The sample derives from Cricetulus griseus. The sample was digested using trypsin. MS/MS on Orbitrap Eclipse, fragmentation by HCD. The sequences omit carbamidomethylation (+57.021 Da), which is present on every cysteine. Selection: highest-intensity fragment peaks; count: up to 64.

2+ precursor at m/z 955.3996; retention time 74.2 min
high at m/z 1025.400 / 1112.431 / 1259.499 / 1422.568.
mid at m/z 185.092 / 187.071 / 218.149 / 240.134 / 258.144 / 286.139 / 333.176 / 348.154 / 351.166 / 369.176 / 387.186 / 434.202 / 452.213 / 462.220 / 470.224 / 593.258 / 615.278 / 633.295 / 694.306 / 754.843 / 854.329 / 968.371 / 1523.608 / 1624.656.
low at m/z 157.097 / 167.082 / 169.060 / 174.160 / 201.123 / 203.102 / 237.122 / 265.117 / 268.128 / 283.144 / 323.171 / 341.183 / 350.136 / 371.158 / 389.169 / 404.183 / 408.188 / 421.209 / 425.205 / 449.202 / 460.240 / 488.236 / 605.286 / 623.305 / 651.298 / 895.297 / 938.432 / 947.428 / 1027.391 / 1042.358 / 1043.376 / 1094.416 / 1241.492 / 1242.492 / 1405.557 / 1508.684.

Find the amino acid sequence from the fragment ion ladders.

The uncharged mass of the precursor at m/z 955.3996 (2+) is 1908.785 Da.

y series, read from the C-terminus, starting from water plus a proton (19.018):
y2 218.149: +199.131 = a gap, perhaps A + K
y3 333.176: +115.027 = D
y4 462.220: +129.044 = E
y5 593.258: +131.038 = M
y6 694.306: +101.048 = T
y7 854.329: +160.023 = C(+57.02)
y8 968.371: +114.042 = N
y9 1025.400: +57.029 = G
y10 1112.431: +87.031 = S
y11 1259.499: +147.068 = F
y12 1422.568: +163.069 = Y
y13 1523.608: +101.040 = T
y14 1624.656: +101.048 = T
What is left from the last y ion to MH+: 285.14 = a gap, perhaps E + R, or V + W

b ladder (N-terminus first), start = proton (1.007):
b(n) 187.071: +186.064 = a gap, perhaps W, or A + D, or E + G
b(n) 286.139: +99.068 = V
b(n) 387.186: +101.047 = T
b(n) 488.236: +101.050 = T
b(n) 651.298: +163.062 = Y

Result: {186.064}VTTYFSGNCTMED{199.131}, incomplete where a mass is shown.

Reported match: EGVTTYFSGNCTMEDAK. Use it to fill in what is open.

EG accounts for the 186.064 gap (calc. 186.064).
AK accounts for the 199.131 gap (calc. 199.132).
The peptide's calculated mass is 1908.787 Da.

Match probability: 99%
Marked peaks: internal-GV 157.097 | b2-18 169.060 | internal-TT-18 185.092 | b2 187.071 | y2-17 201.123 | internal-TT 203.102 | y2 218.149 | internal-TY-28 237.122 | a3 258.144 | internal-TY 265.117 | b3-18 268.128 | b3 286.139 | y3 333.176 | b4-18 369.176 | b4 387.186 | a5 460.240 | y4 462.220 | b5-18 470.224 | b5 488.236 | y5 593.258 | a6 623.305 | b6 651.298 | y6 694.306 | y7 854.329 | y8 968.371 | y9 1025.400 | y10-18 1094.416 | y10 1112.431 | y11-18 1241.492 | y11 1259.499 | y12 1422.568 | y13 1523.608 | y14 1624.656